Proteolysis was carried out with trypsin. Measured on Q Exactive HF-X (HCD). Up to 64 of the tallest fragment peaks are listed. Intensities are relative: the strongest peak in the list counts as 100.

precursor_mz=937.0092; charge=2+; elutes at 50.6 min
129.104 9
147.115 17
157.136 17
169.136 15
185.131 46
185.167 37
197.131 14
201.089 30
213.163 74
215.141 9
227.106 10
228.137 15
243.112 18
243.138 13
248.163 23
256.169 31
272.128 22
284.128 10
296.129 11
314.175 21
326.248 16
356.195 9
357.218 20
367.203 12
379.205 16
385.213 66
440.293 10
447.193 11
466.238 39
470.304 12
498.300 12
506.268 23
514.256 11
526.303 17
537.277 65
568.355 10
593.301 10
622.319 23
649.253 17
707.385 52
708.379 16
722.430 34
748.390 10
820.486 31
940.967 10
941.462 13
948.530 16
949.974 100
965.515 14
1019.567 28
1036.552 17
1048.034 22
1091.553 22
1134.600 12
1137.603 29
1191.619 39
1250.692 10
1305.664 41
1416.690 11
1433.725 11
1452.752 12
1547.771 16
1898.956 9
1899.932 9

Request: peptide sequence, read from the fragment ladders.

Neutral mass 1872.004 Da (precursor m/z 937.0092, 2+).

Here is the y series, read from the C-terminus and starting from water plus a proton (19.018):
y1 147.115: +128.097 = K
y2 248.163: +101.048 = T
y3 379.205: +131.042 = M
y4 466.238: +87.033 = S
y5 537.277: +71.039 = A
y7 707.385: +170.108 = perhaps A + V, or G + L/I (order unknown)
y9 948.530: +241.145 = perhaps L/I + Q (order unknown)
y10 1019.567: +71.037 = A
y11 1134.600: +115.033 = D
y12 1191.619: +57.019 = G
y13 1305.664: +114.045 = N
y14 1433.725: +128.061 = Q
y15 1547.771: +114.046 = N
From: last y ion; to: whole peptide (MH+); difference: 325.24 = unidentified residues

Stepping through the b ions from the N-terminus, beginning from a proton (1.007):
b2 213.163: +212.156 = perhaps L/I + V (order unknown)
b3 326.248: +113.085 = L/I
b4 440.293: +114.045 = N
b5 568.355: +128.062 = Q

From these steps alone: {212.156}LNQNGDA{241.145}{170.108}ASMTK. Each L may be isoleucine.

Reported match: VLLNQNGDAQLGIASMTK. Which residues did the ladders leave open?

212.156 Da is VL, whose residues add up to 212.152.
241.145 Da is QL, whose residues add up to 241.143.
170.108 Da is GI, whose residues add up to 170.106.
The whole peptide comes to 1871.977 Da, against 1872.004 measured.

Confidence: very high, 99%
Identified fragments: 147.115 y1 | 248.163 y2 | 379.205 y3 | 466.238 y4 | 537.277 y5 | 707.385 y7 | 948.530 y9 | 1019.567 y10 | 1134.600 y11 | 1191.619 y12 | 1305.664 y13 | 1433.725 y14 | 1547.771 y15 | 213.163 b2 | 326.248 b3 | 440.293 b4 | 568.355 b5 | 129.104 y1-H2O | 1416.690 y14-NH3 | 185.167 a2 | 356.195 internal LNQ